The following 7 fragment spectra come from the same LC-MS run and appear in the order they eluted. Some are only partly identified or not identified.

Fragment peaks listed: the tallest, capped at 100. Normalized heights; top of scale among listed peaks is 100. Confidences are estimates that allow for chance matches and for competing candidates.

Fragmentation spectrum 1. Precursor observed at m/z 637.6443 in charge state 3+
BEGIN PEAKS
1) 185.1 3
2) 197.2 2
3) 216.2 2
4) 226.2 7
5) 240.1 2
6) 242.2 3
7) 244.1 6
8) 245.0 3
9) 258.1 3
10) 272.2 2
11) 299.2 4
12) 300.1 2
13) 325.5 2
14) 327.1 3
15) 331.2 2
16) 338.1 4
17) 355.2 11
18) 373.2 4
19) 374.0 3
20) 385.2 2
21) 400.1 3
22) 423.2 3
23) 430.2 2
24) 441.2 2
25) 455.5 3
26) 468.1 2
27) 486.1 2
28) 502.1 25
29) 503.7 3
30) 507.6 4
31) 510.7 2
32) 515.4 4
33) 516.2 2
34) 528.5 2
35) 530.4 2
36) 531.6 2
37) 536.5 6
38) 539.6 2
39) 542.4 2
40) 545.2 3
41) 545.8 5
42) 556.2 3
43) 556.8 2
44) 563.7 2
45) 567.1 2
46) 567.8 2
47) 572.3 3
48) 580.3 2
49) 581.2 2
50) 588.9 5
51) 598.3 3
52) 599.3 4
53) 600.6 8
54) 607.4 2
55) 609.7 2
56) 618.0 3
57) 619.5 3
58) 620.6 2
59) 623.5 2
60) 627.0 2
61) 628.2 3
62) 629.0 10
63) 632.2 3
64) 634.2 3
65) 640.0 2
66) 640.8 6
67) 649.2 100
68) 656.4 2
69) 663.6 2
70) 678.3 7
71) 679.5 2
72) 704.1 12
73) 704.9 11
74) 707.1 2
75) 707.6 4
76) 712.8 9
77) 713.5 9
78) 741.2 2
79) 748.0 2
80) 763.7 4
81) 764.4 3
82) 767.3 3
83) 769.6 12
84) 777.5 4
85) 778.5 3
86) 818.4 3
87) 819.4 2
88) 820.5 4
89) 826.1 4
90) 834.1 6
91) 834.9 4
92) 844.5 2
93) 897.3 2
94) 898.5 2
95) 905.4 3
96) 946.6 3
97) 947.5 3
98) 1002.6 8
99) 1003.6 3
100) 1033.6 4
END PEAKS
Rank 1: ENELQPGPWSTDRPAGR with an M+1 precursor
P(correct): 0.99
Molecular formula: C81H124N26O28
Calculated monoisotopic mass: 1908.9078 Da
Marked peaks:
244.1 → b(2)
355.2 → b(3)-H2O
373.2 → b(3)
600.6 → y(11)++
649.2 → y(12)++
704.1 → y(13)-H2O++
712.8 → y(13)++
769.6 → y(14)++

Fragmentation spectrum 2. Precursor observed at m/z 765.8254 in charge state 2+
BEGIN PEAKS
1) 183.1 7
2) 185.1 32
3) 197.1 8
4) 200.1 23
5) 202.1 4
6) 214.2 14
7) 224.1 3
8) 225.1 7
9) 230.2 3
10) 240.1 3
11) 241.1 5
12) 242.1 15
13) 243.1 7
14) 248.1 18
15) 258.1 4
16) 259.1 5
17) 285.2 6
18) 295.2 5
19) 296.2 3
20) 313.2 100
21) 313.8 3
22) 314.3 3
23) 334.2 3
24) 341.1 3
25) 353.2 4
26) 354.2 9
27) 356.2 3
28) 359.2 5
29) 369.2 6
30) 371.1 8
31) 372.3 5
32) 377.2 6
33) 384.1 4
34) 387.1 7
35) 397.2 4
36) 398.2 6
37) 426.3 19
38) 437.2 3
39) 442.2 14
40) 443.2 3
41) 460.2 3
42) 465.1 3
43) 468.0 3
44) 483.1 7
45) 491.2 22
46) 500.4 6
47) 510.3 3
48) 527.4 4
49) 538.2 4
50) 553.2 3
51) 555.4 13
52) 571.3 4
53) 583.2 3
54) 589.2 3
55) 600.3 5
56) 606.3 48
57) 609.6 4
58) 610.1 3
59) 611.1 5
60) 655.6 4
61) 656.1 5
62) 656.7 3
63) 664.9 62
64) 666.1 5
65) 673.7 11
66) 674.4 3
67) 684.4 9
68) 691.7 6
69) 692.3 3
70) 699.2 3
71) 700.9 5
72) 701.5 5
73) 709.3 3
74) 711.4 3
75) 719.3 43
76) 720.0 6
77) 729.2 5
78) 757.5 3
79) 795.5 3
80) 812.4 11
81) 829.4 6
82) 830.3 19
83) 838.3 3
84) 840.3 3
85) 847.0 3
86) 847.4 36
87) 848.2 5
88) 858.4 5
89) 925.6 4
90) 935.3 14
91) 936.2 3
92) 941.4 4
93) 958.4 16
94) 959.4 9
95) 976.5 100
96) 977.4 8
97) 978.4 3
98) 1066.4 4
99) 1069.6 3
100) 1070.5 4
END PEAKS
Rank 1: EVDPNEQLDEDVE
P(correct): 0.55
Other candidates: none of these [0.45]
Marked peaks:
491.2 → y(4)
527.4 → a(5)
538.2 → b(5)-NH3
555.4 → b(5)
606.3 → y(5)
684.4 → b(6)
719.3 → y(6)
812.4 → b(7)
829.4 → y(7)-H2O
830.3 → y(7)-NH3
847.4 → y(7)
958.4 → y(8)-H2O
976.5 → y(8)
977.4 → y(8) isotope

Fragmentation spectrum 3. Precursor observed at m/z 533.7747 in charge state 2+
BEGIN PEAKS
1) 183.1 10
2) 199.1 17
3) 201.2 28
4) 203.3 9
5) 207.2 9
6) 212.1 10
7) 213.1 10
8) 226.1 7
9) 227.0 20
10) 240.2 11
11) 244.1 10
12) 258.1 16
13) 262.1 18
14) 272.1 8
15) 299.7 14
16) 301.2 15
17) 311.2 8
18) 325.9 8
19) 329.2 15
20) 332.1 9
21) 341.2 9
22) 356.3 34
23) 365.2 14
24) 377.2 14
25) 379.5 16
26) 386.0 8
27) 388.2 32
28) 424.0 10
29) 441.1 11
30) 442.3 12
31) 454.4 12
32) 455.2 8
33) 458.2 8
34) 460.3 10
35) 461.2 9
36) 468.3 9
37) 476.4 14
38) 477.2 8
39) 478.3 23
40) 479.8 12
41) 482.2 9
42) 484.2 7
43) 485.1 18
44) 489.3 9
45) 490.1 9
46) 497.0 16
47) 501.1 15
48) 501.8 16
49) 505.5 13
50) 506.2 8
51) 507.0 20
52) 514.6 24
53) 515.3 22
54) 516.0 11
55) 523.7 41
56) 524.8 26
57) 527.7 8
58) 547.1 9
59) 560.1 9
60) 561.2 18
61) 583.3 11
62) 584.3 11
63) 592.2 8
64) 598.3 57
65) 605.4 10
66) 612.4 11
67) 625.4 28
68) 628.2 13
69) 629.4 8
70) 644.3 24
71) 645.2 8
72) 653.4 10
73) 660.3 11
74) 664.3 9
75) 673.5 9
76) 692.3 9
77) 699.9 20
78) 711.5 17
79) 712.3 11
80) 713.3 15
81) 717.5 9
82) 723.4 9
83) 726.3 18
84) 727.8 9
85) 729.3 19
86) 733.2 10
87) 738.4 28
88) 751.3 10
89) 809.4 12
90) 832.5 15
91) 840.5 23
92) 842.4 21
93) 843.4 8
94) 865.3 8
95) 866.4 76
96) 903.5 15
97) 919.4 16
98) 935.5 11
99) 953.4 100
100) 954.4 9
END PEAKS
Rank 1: ISGALFTN(+0.98)DK
P(correct): 0.98
Molecular formula: C47H75N11O17
Calculated monoisotopic mass: 1065.5342 Da
Marked peaks:
183.1 → b(2)-H2O
201.2 → b(2)
240.2 → b(3)-H2O
262.1 → y(2)
301.2 → a(4)
311.2 → b(4)-H2O
329.2 → b(4)
377.2 → y(3)
442.3 → b(5)
478.3 → y(4)
625.4 → y(5)
738.4 → y(6)
809.4 → y(7)
866.4 → y(8)
903.5 → b(9)-NH3
935.5 → y(9)-H2O
953.4 → y(9)
954.4 → y(9) isotope

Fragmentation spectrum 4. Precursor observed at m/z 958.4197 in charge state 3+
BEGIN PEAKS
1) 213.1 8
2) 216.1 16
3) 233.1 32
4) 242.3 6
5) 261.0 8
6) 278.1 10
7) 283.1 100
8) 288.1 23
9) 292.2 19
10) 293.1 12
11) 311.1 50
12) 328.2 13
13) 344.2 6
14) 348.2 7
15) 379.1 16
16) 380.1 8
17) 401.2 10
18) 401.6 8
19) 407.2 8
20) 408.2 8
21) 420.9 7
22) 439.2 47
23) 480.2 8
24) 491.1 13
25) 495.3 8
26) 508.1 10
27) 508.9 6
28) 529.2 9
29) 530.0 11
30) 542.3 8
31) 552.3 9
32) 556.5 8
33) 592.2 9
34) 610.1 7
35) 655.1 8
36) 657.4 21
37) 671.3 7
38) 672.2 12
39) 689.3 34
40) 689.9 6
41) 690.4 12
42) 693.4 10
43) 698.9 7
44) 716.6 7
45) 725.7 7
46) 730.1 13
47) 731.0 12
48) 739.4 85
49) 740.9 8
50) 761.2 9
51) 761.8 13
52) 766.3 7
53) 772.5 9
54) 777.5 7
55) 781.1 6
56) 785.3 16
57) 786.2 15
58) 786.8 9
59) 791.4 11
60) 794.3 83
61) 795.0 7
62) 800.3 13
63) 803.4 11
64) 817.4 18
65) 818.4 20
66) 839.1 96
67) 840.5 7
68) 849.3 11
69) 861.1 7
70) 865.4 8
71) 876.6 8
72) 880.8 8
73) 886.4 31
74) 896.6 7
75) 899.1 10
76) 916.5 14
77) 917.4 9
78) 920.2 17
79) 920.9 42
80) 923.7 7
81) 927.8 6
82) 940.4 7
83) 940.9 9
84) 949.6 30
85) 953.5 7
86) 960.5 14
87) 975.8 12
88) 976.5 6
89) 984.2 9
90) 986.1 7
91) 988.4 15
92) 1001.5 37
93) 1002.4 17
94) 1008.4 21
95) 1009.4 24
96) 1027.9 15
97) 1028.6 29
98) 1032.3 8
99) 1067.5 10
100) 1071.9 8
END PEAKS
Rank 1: GGYETFYSQYPEC(+57.02)C(+57.02)VDVKPTSQEK with an M+1 precursor
P(correct): 0.99
Molecular formula: C125H182N30O44S2
Calculated monoisotopic mass: 2871.2368 Da
Marked peaks:
278.1 → b(3)
407.2 → b(4)
491.1 → y(4)
508.1 → b(5)
592.2 → y(5)
655.1 → b(6)
671.3 → y(6)-H2O
689.3 → y(6)
800.3 → b(7)-H2O or y(7)-NH3
817.4 → y(7)
818.4 → b(7)
839.1 → y(14)++
916.5 → y(8)
917.4 → y(8) isotope
920.9 → y(15)++
1027.9 → y(17)++

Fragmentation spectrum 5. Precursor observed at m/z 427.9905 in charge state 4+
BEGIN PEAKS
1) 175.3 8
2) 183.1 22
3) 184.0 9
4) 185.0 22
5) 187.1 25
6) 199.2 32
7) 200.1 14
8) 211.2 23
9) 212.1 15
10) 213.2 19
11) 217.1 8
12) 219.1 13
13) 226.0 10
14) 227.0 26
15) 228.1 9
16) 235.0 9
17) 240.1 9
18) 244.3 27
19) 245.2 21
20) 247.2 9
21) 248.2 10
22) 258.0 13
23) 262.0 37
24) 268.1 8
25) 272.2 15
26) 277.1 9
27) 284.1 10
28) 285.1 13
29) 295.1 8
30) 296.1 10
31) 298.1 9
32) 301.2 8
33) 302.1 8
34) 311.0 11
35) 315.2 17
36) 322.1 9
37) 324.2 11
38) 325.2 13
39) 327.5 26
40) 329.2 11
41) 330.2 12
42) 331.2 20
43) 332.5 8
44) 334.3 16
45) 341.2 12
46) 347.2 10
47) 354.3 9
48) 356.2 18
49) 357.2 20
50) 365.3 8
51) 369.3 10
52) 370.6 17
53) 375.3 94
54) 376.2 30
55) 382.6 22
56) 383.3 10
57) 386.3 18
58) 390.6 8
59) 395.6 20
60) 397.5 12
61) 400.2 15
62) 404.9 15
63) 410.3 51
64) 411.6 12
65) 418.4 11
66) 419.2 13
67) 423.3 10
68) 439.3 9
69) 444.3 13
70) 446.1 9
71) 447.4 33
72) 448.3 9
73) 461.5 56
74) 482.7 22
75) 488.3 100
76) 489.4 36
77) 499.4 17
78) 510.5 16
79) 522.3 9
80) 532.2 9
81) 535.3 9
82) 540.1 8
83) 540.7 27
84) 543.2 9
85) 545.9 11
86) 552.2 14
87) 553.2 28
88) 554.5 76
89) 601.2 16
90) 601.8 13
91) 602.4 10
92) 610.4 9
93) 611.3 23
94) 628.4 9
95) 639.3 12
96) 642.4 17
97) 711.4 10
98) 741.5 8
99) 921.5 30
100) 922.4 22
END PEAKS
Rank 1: KC(+57.02)PHSTPLWLLLSR with an M+1 precursor
P(correct): 0.99
Molecular formula: C78H126N22O19S
Calculated monoisotopic mass: 1706.9290 Da
Marked peaks:
262.0 → y(2)
375.3 → y(3)
376.2 → y(3) isotope
386.3 → b(3)
404.9 → b(7)++
461.5 → b(8)++
488.3 → y(4)
489.4 → y(4) isotope
499.4 → y(8)++
554.5 → b(9)++
610.4 → b(5)
711.4 → b(6)
921.5 → b(8)
922.4 → b(8) isotope

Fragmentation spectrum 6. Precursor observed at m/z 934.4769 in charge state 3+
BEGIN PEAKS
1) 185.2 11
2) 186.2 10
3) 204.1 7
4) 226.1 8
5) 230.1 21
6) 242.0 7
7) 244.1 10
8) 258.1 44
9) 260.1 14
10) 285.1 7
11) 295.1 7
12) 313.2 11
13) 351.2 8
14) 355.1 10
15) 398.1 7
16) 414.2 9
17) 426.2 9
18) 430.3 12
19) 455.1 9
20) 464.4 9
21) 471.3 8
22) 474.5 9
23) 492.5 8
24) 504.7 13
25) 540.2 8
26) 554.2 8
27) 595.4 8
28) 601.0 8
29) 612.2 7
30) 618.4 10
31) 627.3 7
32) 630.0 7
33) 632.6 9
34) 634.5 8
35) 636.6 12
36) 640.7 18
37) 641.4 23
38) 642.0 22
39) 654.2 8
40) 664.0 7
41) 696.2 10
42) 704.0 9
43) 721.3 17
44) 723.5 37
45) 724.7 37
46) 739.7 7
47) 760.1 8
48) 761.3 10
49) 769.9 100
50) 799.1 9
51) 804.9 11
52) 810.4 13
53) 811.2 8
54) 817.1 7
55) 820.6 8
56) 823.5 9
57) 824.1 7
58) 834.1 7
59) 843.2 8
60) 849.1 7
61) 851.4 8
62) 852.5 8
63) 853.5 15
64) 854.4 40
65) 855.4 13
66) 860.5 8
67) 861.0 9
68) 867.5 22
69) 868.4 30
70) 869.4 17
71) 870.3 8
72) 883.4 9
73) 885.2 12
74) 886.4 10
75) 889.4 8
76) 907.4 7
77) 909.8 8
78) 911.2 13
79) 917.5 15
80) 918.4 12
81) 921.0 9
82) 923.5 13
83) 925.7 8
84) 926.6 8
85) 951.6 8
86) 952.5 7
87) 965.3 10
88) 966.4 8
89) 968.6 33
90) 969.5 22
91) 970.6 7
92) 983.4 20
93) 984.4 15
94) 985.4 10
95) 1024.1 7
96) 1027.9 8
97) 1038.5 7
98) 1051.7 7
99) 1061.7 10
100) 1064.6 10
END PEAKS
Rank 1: AGVGGTEGPEQLPAPC(+57.02)PSQTGSPPVGLIK
P(correct): 0.99
Molecular formula: C121H197N33O41S
Calculated monoisotopic mass: 2800.4065 Da
Marked peaks:
260.1 → y(2)
285.1 → b(4)
430.3 → y(4)
723.5 → y(7)
761.3 → b(16)++
769.9 → y(15)++
804.9 → y(16)++
853.5 → b(18)++ or y(17)++
867.5 → y(9)
917.5 → b(19)++
951.6 → y(10)-NH3
968.6 → y(10)
969.5 → y(10) isotope
983.4 → b(11)
984.4 → b(11) isotope
1038.5 → y(20)++

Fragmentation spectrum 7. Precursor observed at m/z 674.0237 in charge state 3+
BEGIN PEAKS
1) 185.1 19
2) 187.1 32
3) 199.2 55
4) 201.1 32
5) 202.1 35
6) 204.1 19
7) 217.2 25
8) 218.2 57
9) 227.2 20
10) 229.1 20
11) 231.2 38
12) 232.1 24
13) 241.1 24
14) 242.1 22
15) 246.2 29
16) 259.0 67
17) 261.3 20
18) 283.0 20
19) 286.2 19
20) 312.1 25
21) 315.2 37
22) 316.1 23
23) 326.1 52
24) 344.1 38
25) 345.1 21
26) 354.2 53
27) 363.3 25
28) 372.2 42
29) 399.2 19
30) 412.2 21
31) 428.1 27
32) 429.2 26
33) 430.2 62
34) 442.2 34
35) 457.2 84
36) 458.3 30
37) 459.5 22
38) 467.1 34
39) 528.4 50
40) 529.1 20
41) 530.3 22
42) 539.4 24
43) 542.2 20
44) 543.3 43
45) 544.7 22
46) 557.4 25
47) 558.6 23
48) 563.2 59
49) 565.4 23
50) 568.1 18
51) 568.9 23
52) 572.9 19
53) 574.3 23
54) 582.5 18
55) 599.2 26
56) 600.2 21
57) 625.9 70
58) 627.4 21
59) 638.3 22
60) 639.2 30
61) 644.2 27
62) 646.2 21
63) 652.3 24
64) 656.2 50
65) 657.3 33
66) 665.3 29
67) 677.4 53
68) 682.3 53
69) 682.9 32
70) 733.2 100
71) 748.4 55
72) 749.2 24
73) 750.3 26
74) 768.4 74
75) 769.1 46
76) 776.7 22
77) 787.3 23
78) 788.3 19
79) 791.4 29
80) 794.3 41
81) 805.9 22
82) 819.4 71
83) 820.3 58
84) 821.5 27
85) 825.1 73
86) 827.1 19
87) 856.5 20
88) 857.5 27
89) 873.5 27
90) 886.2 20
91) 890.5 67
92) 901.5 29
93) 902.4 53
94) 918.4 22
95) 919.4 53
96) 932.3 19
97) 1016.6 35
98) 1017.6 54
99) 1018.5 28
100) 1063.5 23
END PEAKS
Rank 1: EEILATLN(+0.98)DLIHNIPDAK
P(correct): 0.80
Other candidates: EEILATLNDLIHN(+0.98)IPDAK [0.10]
Marked peaks (top candidate):
218.2 → y(2)
231.2 → a(2)
241.1 → b(2)-H2O
259.0 → b(2)
344.1 → a(3)
372.2 → b(3)
430.2 → y(4)
543.3 → y(5)
557.4 → b(10)++
625.9 → y(11)++
682.3 → y(12)++ or b(12)++
733.2 → y(13)++
768.4 → y(14)++
794.3 → y(7)
825.1 → y(15)++
902.4 → b(16)++

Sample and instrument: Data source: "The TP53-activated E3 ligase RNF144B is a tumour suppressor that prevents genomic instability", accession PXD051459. The origin of the sample is Mus musculus. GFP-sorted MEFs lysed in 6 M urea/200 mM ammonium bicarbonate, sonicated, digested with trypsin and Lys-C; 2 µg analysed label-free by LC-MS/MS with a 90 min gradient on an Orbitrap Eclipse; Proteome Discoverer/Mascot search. Recorded for this sample: material: oncogene-expressing (E1A, HRas G12V) mouse embryonic fibroblasts; genotype: Rnf144b knockdown (shRNA); medium: DMEM with 10% FBS. Protein digestion was performed with trypsin. Acquisition details: instrument Orbitrap Eclipse, fragmentation HCD. Low-resolution MS/MS; allow 0.5 m/z on fragment masses.